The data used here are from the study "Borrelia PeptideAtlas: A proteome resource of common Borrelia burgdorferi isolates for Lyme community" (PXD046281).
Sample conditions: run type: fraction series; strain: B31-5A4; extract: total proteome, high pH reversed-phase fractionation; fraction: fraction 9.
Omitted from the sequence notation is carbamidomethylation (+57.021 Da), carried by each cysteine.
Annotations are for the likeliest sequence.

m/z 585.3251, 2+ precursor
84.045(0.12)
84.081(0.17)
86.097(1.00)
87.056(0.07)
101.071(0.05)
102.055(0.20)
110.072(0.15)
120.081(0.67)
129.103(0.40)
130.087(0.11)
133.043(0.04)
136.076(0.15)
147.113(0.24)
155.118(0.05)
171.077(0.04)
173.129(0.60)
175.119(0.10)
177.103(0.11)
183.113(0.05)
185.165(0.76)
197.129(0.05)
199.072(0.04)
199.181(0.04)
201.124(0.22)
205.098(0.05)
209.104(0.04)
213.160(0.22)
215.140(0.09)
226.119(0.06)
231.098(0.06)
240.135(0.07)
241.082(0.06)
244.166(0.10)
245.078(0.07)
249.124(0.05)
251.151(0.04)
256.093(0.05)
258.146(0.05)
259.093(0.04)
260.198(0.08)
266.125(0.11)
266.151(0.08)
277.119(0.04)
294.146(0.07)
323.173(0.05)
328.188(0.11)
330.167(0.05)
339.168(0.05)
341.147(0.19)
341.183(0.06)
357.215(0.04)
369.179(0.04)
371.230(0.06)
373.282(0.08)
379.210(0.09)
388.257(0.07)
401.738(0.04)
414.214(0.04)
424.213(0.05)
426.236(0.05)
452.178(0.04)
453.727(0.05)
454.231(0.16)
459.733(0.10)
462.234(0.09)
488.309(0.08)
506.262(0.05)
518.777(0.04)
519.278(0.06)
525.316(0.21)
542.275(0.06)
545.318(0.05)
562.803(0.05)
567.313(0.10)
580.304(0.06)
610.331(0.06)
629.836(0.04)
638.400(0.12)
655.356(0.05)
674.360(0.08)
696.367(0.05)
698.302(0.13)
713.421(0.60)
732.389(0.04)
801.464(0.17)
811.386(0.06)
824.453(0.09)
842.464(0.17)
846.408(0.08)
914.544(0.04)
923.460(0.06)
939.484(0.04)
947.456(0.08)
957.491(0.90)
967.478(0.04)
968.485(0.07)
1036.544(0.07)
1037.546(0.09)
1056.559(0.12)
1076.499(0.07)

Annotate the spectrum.
86.097 imm L/I
957.491 y8
185.165 a2
713.421 y6
129.103 y1-H2O
147.113 y1
213.160 b2
102.055 imm E
341.147 int. PQN(deam)
84.081 imm K-NH3
842.464 y7
454.231 int. PQN(deam)L
84.045 imm E-H2O
1056.559 y9
328.188 b3
130.087 y1-NH3
567.313 int. PQN(deam)LI
824.453 y7-H2O
260.198 y2
488.309 y4
373.282 y3
101.071 imm Q
939.484 y8-H2O
357.215 y6++

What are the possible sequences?
LVDEPQN(deam)LIK [high, 98%]

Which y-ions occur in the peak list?
y1, y2, y3, y4, y6, y7, y8 and y9.

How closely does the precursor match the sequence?
Computed m/z 585.3243, giving +1.4 ppm error.

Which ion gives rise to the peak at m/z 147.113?
The ion at m/z 147.113 is y1, corresponding to the last residue (K), charge 1+.

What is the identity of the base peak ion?
mz=86.097; ion=imm L/I; description=the immonium ion of leucine or isoleucine